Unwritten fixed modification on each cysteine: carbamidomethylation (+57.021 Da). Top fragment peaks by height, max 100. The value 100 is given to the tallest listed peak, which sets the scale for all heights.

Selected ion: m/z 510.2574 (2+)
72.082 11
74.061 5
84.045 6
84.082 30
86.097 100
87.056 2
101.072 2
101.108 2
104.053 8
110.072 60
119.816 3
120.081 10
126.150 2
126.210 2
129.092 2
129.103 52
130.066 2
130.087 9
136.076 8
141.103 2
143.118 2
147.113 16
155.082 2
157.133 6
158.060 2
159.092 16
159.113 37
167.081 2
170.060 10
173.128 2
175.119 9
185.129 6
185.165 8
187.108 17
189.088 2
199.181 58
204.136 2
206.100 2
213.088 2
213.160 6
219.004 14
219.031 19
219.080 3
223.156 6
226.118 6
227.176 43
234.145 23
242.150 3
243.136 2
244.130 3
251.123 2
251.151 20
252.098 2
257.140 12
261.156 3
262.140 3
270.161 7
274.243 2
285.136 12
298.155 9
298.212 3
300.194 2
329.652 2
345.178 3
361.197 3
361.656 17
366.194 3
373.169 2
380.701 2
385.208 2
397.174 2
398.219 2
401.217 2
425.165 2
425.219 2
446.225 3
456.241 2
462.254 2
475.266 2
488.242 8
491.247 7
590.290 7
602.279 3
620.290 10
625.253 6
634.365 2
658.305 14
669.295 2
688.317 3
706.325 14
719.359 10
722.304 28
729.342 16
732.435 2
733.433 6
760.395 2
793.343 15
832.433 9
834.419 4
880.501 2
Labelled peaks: 84.05: immonium E-H2O, 84.08: immonium K-NH3, 86.10: immonium L/I, 101.11: immonium K, 104.05: immonium M, 129.10: y(1)-H2O+, 130.09: y(1)-NH3+, 147.11: y(1)+, 199.18: a(2)+, 227.18: b(2)+, 234.15: y(2)+, 298.21: b(3)+, 345.18: y(3)-H2O+, 361.66: y(6)++, 397.17: y(7)++, 446.23: y(4)-CH4SO+, 625.25: y(5)+, 658.31: y(6)-CH4SO+, 722.30: y(6)+, 729.34: y(7)-CH4SO+, 793.34: y(7)+
Peptide call: LLAPDM[Oxidation]ESK [firm]
Formula: C43H74N10O16S; Theoretical neutral mass: 1018.5005 Da; Matched intensity: 48%; Backbone bonds with an ion: 5 of 8; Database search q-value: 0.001; Source protein: SD10334p (unc-45, Q960B1); Taxon: Drosophila melanogaster; Order not fixed by the main ion series: D5-E7

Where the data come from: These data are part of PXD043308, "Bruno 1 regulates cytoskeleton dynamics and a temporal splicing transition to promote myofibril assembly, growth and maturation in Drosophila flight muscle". The sample material stems from Drosophila melanogaster. Proteolysis was carried out with trypsin. Data were collected with HCD fragmentation on Q Exactive HF.